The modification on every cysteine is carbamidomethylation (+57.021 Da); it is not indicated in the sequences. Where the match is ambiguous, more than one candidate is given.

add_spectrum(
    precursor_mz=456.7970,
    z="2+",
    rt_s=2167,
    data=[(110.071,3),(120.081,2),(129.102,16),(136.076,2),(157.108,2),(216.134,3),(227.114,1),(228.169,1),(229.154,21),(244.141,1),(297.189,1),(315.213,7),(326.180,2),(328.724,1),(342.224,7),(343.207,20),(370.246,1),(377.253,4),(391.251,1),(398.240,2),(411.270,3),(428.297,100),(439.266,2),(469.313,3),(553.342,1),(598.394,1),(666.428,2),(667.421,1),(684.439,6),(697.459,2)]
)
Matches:
1) SKVKQLPL | 99%
Molecular formula: C42H77N11O11 | Calculated monoisotopic mass: 911.5804 Da | Precursor error: -1.0 ppm | Share of listed intensity explained: 18% | Cleavages seen: 4 of 7 | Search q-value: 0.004 | Protein match: Clathrin heavy chain 1 (CLTC, Q00610) | Order not fixed by the main ion series: S1-K2, K4-L6
Labelled peaks:
b2	216.13
y2	229.15
b3-H2O	297.19
b7²⁺	391.25
b5-H2O	553.34
y5	598.39
b6-H2O	666.43
b6	684.44
y6	697.46

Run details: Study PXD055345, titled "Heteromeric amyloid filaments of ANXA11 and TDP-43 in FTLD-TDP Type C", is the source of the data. Origin (species): Homo sapiens. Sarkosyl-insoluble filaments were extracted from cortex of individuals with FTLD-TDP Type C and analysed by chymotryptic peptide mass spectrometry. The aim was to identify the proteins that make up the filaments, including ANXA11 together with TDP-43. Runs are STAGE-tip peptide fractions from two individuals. Experimental condition: material: prefrontal cortex, sarkosyl-insoluble filament extract; clinical group: FTLD-TDP type C; extract: sarkosyl-insoluble, chymotrypsin digest; fraction: 3. Peptides were generated by digestion with chymotrypsin. MS2 spectra: HCD, acquired on Q Exactive Plus.